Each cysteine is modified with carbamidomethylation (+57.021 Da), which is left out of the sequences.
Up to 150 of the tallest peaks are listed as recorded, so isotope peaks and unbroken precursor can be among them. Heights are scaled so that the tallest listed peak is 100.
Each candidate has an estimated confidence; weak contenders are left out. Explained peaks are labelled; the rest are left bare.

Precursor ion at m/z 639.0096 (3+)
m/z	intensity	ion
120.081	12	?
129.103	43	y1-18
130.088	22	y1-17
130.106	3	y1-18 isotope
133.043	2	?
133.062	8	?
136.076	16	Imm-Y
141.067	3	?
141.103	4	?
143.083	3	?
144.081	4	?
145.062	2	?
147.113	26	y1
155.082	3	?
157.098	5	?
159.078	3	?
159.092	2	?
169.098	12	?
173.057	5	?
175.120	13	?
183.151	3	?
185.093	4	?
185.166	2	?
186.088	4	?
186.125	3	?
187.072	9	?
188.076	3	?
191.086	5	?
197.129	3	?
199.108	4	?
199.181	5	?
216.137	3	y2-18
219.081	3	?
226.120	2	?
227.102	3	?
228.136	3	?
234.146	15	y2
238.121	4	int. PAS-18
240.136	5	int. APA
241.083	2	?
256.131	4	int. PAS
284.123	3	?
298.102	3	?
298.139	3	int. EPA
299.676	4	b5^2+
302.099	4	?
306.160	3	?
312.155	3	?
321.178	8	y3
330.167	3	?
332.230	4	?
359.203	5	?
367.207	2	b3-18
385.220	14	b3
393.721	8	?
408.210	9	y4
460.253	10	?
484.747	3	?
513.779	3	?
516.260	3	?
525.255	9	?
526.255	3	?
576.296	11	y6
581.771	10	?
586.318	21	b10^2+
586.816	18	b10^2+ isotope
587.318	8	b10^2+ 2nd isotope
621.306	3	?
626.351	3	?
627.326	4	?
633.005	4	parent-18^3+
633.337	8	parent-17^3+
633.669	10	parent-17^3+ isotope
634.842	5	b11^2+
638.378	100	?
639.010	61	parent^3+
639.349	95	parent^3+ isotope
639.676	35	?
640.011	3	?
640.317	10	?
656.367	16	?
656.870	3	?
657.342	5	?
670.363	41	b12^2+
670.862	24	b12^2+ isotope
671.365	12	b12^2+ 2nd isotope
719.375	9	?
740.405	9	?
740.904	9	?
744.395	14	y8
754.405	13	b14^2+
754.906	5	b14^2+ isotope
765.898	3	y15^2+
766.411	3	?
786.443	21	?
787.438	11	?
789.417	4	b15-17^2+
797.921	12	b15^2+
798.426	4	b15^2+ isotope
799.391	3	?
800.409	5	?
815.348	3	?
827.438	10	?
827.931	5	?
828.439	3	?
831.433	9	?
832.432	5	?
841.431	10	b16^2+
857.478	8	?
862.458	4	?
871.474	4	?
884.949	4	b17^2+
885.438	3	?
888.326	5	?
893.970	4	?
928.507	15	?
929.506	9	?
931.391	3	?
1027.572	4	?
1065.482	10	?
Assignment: RLDGRPLAYEPAPASSSK (secure)
Modified residues: none
Molecular formula: C83H135N25O27
Matched intensity: 50%
Backbone bonds with an ion: 9 of 17
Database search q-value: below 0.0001
Observed mass: 1914.007 Da
Order not shown by the fragments: R1-D3, G4-R5, P6-E10, P13-A14

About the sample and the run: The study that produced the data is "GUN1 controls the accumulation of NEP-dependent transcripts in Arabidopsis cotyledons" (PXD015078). The sample was sourced from Arabidopsis thaliana. Conditions of this sample: strain: Col-0; genotype: wild type; material: seedlings (cotyledons); treatment: lincomycin; time: 6 days after sowing; extract: soluble protein fraction. The sample was digested using trypsin. The measurements were made on Q Exactive.